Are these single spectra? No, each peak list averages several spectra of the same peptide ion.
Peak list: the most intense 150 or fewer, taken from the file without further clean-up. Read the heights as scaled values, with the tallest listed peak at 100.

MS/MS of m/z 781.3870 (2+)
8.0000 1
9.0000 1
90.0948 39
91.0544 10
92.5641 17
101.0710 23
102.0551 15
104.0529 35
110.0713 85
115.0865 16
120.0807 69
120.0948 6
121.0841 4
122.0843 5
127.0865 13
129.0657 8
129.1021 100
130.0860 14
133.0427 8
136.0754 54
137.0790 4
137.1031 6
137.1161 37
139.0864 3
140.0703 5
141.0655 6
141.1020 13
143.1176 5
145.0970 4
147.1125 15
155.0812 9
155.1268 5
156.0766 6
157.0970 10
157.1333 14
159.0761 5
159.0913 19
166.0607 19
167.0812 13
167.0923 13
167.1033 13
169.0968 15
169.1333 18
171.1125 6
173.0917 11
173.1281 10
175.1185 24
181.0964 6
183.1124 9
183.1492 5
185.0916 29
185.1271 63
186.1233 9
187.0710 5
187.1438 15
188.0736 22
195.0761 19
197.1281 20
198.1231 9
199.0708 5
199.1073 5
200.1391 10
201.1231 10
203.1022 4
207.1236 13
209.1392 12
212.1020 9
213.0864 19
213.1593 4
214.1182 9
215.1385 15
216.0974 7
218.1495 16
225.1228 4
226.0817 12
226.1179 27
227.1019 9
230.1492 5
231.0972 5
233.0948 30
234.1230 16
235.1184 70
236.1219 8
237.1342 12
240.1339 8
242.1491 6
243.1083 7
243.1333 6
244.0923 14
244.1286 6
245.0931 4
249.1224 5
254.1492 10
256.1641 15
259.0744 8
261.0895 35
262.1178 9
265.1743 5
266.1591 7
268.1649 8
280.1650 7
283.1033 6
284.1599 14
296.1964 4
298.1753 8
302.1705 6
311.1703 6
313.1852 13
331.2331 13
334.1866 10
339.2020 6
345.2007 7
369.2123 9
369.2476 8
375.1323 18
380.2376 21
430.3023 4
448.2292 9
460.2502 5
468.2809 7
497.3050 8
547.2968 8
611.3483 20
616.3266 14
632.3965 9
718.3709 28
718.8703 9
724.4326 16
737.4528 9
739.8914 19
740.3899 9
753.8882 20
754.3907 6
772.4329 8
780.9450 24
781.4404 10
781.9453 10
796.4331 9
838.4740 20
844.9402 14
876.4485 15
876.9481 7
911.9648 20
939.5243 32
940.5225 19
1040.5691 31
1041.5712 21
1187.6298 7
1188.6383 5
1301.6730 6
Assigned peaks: 185.13 [y1+] | 256.16 [y2+] | 369.25 [y3+] | 497.31 [y4+] | 611.35 [y5+] | 724.43 [y6+] | 838.47 [y7+] | 939.52 [y8+] | 1040.57 [y9+] | 1187.63 [y10+] | 1301.67 [y11+] | 261.09 [b2+] | 375.13 [b3+] | 233.09 [a2+] | 313.19 [internal QLA] | 101.07 [imm. Q] | 102.06 [imm. E] | 104.05 [imm. M] | 120.08 [imm. F] | 121.08 [imm. F isotope] | 940.52 [y8+ isotope] | 1041.57 [y9+ isotope] | 1188.64 [y10+ isotope]
Likeliest peptide: MENFTTNLNQLAR[+10.0083]
Match confidence: high
Modifications: a heavy SILAC label on R13
Molecular formula: C59[13C]6H106N16[15N]4O22S
Matched intensity: 24%
Protein match: ATP-dependent Clp protease ATP-binding subunit ClpA (clpA, P0ABH9)
Protein positions: 169-181

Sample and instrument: Species sampled: Escherichia coli. For these spectra the fragmentation method was HCD.